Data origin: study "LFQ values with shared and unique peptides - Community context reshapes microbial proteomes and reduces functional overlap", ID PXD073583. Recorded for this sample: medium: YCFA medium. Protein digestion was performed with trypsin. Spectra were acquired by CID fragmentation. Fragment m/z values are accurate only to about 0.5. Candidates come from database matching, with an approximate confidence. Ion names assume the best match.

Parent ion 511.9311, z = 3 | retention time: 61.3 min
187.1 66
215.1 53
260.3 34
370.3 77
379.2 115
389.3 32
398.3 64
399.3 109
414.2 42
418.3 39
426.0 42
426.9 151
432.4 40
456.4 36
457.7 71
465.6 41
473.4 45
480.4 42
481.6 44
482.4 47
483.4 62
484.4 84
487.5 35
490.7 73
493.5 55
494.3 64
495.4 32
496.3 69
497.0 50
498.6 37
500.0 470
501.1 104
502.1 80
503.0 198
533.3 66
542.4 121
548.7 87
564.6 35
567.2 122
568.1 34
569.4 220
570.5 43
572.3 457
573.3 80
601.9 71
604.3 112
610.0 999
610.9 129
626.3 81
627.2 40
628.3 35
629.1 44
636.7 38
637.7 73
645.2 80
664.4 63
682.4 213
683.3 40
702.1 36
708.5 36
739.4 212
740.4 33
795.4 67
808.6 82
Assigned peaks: b3 260.3, y3 379.2, y7^2 398.3, b9^2 426.9, b5 456.4, y9^2 483.4, b10^2 484.4, y5 567.2, y5 isotope 568.1, b6 569.4, b6 isotope 570.5, b7 626.3, b7 isotope 627.2, y6 682.4, y6 isotope 683.3, b8 739.4, b8 isotope 740.4, y7 795.4
Peptide candidates: {"MGAPVIGLIDSTGM(ox)R": "99%"}
Bond coverage: 8 of 14
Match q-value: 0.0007
Protein match: Acetyl-CoA carboxylase, carboxyltransferase component (SAMN02745229_02303, A0A1M5ZIK5)
Protein positions: 90-104
Precursor neutral mass: 1532.771 Da
Order not shown by the fragments: M1-A3, P4-V5, S11-T12, G13-R15